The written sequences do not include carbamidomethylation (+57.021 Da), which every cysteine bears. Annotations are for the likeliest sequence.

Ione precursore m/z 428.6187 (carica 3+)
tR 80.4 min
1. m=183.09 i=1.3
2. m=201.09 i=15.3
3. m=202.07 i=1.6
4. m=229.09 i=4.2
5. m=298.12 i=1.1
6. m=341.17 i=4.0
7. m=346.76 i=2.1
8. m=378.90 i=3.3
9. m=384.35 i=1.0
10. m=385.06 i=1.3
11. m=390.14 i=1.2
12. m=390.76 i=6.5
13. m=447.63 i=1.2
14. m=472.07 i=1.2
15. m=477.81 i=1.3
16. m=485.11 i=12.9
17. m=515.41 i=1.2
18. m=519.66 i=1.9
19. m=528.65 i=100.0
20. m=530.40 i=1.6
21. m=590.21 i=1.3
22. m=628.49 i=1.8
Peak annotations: a2 201.09; b2 229.09; y6++ 378.90; y8++ 485.11; y9++ 528.65
Peptide: DLSIVKIKVRL
Est. probability: 0.99
Other candidates: none
PTMs: none | Molecular formula: C59H110N16O15 | Monoisotopic mass: 1282.8337 Da | Mass error: +0.5 ppm | Matched intensity: 81% | Bond coverage: 3 of 10 | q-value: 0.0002 | Protein match: Heat shock protein homolog pss1 (pss1, O59838) | Location: 479-489 | Organism: Schizosaccharomyces pombe

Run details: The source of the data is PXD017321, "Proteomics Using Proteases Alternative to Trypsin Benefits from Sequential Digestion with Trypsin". Sample: Schizosaccharomyces pombe OY26. Sample details: strain: oy26; material: whole cell lysate; extract: in-gel digest with AspN. Proteolysis: Asp-N. These are CID spectra acquired on LTQ Orbitrap Elite. Fragment masses are of low resolution, good to about 0.5 m/z.